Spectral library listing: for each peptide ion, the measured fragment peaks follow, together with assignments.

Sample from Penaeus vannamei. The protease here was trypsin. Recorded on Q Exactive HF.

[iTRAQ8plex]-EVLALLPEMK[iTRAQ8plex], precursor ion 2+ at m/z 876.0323
102.055 100 imm E
110.072 32
126.055 12
130.066 5
136.076 35
139.087 13
141.093 34
143.099 12
145.099 15
145.110 6
147.110 36
149.116 15
157.097 7
159.093 9
159.104 12
163.111 7
169.097 8
175.119 11
183.149 14
195.113 7
201.123 6
201.182 35
203.103 5
203.183 67
205.190 29
211.144 8
213.087 5
215.139 6
219.192 24
221.194 54
223.201 24
231.098 8
248.128 85
253.078 11
276.123 18
305.207 22
308.197 8
323.217 49
326.171 16
351.710 10
388.280 5
397.208 6
398.214 6
405.165 89
406.733 8
407.231 10
418.291 17
420.234 5
423.224 33
434.253 40 b1
451.313 55 y1
458.286 6
505.327 5 a2
533.323 21 b2
548.325 5
554.266 6
562.281 6
565.354 32
582.358 8 y2
590.268 7
611.287 6
639.292 14
646.408 17 b3
670.668 32
671.002 23
671.335 15
697.343 6
697.676 7
702.415 16
703.018 38
703.348 48
703.687 25
717.445 33 b4
724.319 8
777.397 10
808.452 35 y4
813.455 13
814.442 6
830.523 35 b5
842.916 25
855.357 5
892.919 7
895.418 5
895.904 6
900.426 8
900.922 11
921.540 9 y5
943.613 17 b6
943.937 11
956.973 6
972.474 7
980.967 5
1005.497 23
1034.605 5
1054.025 22
1131.558 7
1180.530 10
1277.561 10
1705.769 5
1802.837 7
Chance of being right: 0.99

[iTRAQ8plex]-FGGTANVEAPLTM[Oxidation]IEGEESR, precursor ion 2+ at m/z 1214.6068
110.072 27
126.055 12
133.043 9
136.076 43
138.055 17
139.086 15
141.093 29
143.101 14
143.110 8
145.100 33
147.110 25
149.117 11
156.077 8
157.097 13
158.081 14
159.104 12
160.088 9
163.111 17
167.081 6
168.066 9
175.119 24 y1
185.093 7
186.076 7
201.182 38
203.183 31
204.087 18
205.191 18
212.103 33
212.140 7
213.087 6
219.192 21
221.194 24
223.200 15
227.103 8
228.134 7
235.144 14
253.078 23
262.150 21 y2
305.207 28
309.156 24
323.217 12
325.186 11
374.226 8
391.194 14 y3
394.246 8
418.292 10
420.234 11
422.242 11
424.284 16 a1
449.186 8
451.318 18
452.277 59 b1
465.237 10
506.259 11
509.305 16 b2
529.242 7
566.327 11 b3
577.259 34 y5
586.289 7
593.295 20
603.313 40
631.269 8
667.368 17 b4
706.301 11 y6
738.416 12 b5
740.368 20
741.362 11
787.370 12
791.451 8
819.383 10 y7
839.431 15
852.451 28 b6
876.409 10
902.411 8
923.517 6
951.523 18 b7
952.504 7
1080.565 26 b8
1151.598 31 b9
1152.587 9
1156.559 7
1157.550 9
1173.625 15
1174.103 14
1182.106 6
1182.610 100 precursor-CH4SO++
1183.585 34
1196.573 8
1205.586 9 precursor-H2O++
1277.603 12 y11
1284.647 17 y12-CH4SO
1348.653 7 y12
1413.684 17 y13-CH4SO
1477.667 6 y13
1512.742 8
1626.790 9 y15-CH4SO
1912.934 15 y19-CH4SO
1913.910 11
2060.004 19
2060.969 14
Chance of being right: 0.99